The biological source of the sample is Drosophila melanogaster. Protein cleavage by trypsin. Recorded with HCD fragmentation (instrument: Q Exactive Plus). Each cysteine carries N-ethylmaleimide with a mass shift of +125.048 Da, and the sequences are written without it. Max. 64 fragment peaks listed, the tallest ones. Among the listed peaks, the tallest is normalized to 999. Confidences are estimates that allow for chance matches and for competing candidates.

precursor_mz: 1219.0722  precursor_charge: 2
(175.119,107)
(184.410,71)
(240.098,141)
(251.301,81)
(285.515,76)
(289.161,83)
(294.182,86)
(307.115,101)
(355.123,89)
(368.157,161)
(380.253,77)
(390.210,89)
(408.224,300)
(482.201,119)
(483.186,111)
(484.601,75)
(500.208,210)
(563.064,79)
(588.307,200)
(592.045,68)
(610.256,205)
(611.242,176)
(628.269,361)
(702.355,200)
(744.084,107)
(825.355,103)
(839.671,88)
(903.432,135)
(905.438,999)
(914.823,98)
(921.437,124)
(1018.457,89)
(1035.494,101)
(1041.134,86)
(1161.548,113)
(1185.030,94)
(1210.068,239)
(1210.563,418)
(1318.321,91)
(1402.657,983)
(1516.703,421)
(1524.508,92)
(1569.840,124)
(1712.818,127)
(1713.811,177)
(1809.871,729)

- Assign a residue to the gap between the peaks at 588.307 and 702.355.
  The step is 114.048; asparagine (N) has residue mass 114.043 and matches it.

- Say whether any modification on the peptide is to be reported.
  No.

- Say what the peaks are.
  y1 (175.119) | y2 (289.161) | y3 (390.210) | y5 (588.307) | y6 (702.355) | y11 (1161.548) | y14 (1402.657) | y15 (1516.703) | y17 (1712.818) | y18 (1809.871) | y18++ (905.438) | b4 (500.208) | b5 (628.269) | b8 (921.437) | b9 (1035.494) | b2-NH3 (240.098) | b3-NH3 (368.157) | b4-H2O (482.201) | b4-NH3 (483.186) | b5-H2O (610.256) | b5-NH3 (611.242) | b8-H2O (903.432) | b9-NH3 (1018.457) | p-H2O++ (1210.068) | p-NH3++ (1210.563) | internal PPV (294.182) | internal PPVN (408.224) | y17 iso1 (1713.811)

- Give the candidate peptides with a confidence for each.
    QQQDQPPVNPGSTTGAENPTTNR, probability 99%

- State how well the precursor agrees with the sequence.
  Using the theoretical m/z of 1219.0706, one obtains an error of +1.3 ppm.

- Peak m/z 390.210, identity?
  At m/z 390.210 the ion is y3, which denotes the last 3 residues (TNR), charge 1+.

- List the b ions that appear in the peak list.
  b4, b5, b8 and b9.